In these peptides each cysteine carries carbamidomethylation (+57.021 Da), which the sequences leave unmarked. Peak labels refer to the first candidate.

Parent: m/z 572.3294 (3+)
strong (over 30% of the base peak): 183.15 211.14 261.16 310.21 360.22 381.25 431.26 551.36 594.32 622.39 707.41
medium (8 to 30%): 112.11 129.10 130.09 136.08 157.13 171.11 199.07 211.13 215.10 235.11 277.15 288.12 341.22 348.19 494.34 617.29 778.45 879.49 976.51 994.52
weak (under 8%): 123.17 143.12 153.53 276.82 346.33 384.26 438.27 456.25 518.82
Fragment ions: 261.16: y3 +GGK, 360.22: y4 +V, 431.26: y5 +A, 594.32: y6 +Y, 707.41: y7 +L, 778.45: y8 +A, 879.49: y9 +T, 994.52: y10 +D, 211.14: b2 +[Delta:H(2)C(2)]-AL, 310.21: b3 +V, 381.25: b4 +A, 494.34: b5 +L, 551.36: b6 +G, 622.39: b7 +A, 129.10: y1-H2O, 130.09: y1-NH3, 976.51: y10-H2O, 183.15: a2, 143.12: int. VA-CO, 171.11: int. VA, 215.10: int. VD, 235.11: int. YA, 277.15: int. LY, 288.12: int. DTA, 341.22: int. VALG, 348.19: int. ALY, 136.08: imm Y
Putative peptide: [Delta:H(2)C(2)]-ALVALGAVDTALYAVGGK
Reliability: 0.90
Also possible: n/a
PTMs: an acetaldehyde adduct on the N-terminus
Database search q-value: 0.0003
Precursor neutral mass: 1713.966 Da

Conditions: Peptides were produced with trypsin as the protease. Instrument = Q Exactive.